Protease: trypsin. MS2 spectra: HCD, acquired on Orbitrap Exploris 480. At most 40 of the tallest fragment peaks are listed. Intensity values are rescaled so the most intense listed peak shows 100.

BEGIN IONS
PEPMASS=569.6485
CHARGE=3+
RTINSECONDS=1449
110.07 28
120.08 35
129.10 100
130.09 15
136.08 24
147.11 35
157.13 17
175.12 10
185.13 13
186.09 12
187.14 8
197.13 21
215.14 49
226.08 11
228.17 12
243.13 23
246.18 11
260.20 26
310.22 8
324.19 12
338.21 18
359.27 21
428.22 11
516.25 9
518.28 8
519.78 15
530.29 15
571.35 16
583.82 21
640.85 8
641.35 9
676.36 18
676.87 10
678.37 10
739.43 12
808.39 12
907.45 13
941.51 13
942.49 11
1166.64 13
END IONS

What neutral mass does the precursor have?
1705.924 Da = 3 × (m/z − 1.00728).

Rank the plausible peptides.
#1 ELIANPSDKPAPDVKI 0.99

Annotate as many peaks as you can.
215.14 a2 | 243.13 b2 | 260.20 y2 | 338.21 b3-18 | 359.27 y3 | 428.22 int PSDK | 571.35 y5 | 583.82 y11(2+) | 640.85 y12(2+) | 641.35 y12(2+) isotope | 676.36 y13(2+) | 739.43 y7 | 1166.64 y11

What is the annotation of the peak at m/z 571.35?
You are looking at y5 at m/z 571.35, which corresponds to the last 5 residues (PDVKI), charge 1+.